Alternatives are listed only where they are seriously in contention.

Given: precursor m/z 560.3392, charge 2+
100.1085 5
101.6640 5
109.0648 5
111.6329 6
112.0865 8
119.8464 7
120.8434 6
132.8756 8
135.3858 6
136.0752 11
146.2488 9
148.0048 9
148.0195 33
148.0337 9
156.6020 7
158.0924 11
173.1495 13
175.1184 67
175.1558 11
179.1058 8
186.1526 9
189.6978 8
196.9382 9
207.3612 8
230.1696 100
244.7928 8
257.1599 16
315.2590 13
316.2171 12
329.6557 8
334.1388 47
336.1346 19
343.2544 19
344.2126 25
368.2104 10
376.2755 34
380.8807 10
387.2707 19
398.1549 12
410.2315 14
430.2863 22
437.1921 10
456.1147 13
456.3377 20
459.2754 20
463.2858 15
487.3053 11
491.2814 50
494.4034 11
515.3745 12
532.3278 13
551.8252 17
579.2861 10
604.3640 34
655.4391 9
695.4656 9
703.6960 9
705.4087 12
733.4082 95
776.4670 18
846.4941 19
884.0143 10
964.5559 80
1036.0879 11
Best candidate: [+229.1629]-NFIELVR [0.95]
Mods: a TMT 6/10/11-plex tag on the N-terminus | Monoisotopic mass: 1118.6651 Da | Mass error: -1.1 ppm | Share of listed intensity explained: 44% | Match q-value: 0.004 | Protein's organism: Mus musculus | Neutral mass: 1118.664 Da | Order taken from the database: none
Labelled peaks: 175.1184 = y1+, 387.2707 = y3+, 776.4670 = y6+, 344.2126 = b1+, 491.2814 = b2+, 604.3640 = b3+, 733.4082 = b4+, 846.4941 = b5+, 158.0924 = y1-NH3+, 257.1599 = y2-NH3+, 316.2171 = a1+, 463.2858 = a2+, 705.4087 = a4+, 551.8252 = prec-NH3++, 112.0865 = Imm-R-NH3, 230.1696 = intact tag

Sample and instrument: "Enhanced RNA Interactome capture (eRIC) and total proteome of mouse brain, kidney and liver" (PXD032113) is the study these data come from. Taxon: Mus musculus. Conditions of this sample: strain: C57BL/6J; genotype: wild type. Protease: trypsin. Note that the instrument was Orbitrap Fusion Lumos.